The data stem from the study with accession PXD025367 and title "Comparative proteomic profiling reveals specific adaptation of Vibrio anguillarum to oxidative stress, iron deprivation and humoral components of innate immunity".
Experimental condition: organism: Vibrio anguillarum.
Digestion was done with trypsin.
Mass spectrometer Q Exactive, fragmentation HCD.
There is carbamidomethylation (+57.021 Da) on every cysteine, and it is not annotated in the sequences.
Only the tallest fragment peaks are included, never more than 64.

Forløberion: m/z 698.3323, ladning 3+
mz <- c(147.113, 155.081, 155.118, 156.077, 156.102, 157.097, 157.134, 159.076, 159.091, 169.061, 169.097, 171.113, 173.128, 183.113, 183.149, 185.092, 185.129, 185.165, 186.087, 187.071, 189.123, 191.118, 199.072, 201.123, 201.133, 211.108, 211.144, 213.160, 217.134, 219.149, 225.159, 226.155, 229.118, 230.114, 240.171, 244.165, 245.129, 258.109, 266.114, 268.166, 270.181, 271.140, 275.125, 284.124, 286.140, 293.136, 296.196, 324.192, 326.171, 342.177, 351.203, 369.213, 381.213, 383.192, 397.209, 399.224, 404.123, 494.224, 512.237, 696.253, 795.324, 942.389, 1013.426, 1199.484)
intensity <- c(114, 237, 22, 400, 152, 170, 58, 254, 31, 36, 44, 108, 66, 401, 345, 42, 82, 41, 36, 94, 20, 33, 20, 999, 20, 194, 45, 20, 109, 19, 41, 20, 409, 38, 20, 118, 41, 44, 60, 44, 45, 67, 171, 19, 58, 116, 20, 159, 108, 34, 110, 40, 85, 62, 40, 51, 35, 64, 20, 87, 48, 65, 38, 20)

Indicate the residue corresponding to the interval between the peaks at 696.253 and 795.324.
The residue mass of valine (V) is 99.068, which matches the gap of 99.071.

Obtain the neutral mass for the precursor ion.
In daltons, 2091.975, from (m/z − 1.00728) × 3.

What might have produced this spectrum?
EVLGVEGPIDAAFVCQDHH
Reliability: 99%

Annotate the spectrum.
201.123,a2
229.118,b2
156.077,y1
183.149,internal-PI-CO
159.076,internal-EG-CO
155.081,internal-GP
211.108,b2-H2O
275.125,y2-H2O
157.097,internal-GV
324.192,b3-H2O
293.136,y2
171.113,internal-LG
326.171,internal-PID
187.071,internal-EG
696.253,y5
381.213,b4-H2O
942.389,y7
383.192,internal-VEGP
266.114,internal-EGP-H2O
286.140,internal-GVE
399.224,b4
795.324,y6
211.144,internal-PI
270.181,internal-VLG
268.166,internal-GPI
258.109,internal-DAA
185.165,internal-VL-CO
397.209,internal-EGPI
1013.426,y8
169.061,internal-EG-H2O
404.123,internal-CQD
1199.484,y10
213.160,internal-VL
284.124,internal-EGP

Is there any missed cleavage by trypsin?
Zero.

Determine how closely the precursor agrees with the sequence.
The m/z calculates to 698.3301, so the error is +3.2 ppm.